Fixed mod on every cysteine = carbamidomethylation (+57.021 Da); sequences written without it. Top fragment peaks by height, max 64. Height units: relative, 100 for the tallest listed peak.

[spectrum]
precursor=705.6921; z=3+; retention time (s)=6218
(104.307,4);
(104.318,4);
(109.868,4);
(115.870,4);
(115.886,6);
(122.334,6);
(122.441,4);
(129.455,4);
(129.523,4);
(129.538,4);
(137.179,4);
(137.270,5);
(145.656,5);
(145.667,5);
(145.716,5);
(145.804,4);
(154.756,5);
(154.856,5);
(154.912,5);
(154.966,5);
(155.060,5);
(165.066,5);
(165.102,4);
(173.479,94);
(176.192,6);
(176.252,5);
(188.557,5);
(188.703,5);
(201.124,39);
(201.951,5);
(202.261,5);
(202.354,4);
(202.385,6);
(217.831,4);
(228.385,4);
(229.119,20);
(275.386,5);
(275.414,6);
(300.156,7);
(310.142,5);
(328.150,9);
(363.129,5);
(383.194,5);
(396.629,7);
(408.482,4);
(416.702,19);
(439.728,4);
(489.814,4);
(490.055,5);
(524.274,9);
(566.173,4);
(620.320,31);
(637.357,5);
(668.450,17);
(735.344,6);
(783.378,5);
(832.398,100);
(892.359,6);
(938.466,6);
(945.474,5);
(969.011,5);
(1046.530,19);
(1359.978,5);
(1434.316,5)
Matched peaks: 620.320 = y6+, 735.344 = y7+, 832.398 = y8+, 416.702 = y8++, 945.474 = y9+, 1046.530 = y10+, 229.119 = b2+, 300.156 = b3+, 201.124 = a2+, 310.142 = internal-PET-H2O, 328.150 = internal-PET, 383.194 = internal-LPDG
Best match: DLADTLPETLTLPDGFGSPR
Chance of being right: 90%
Formula: C93H147N23O33; Explained intensity: 42%; Cleavages seen: 7 of 19; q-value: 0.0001; From protein: 3-octaprenyl-4-hydroxybenzoate carboxy-lyase family protein (DVU_2320, Q729N0); Location: 463-482; Taxon: Nitratidesulfovibrio vulgaris; Order taken from the database: D1-L2, D4-L10, G15-R20

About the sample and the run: This one is from Nitratidesulfovibrio vulgaris str. Hildenborough. The study examines how the sulfonamide antibiotic sulfamethoxazole (SMX) affects the physiology and proteome of the sulfate-reducing bacterium Nitratidesulfovibrio vulgaris Hildenborough, which transforms SMX anaerobically. Triplicate cultures grown on hydrogen plus acetate with sulfate, with or without 100 µM SMX, and SMX cultures grown with lactate and sulfate were harvested in stationary phase for label-free shotgun proteomics. Recorded for this sample: strain: Hildenborough DSM 644; material: whole cell pellet; treatment: no sulfamethoxazole; dose: 0 µM; medium: hydrogen, acetate, sulfate; time: day 31, late stationary phase; extract: tryptic digest of crude extract. The digest was prepared with trypsin. Fragmentation by HCD; spectra measured on Orbitrap Fusion.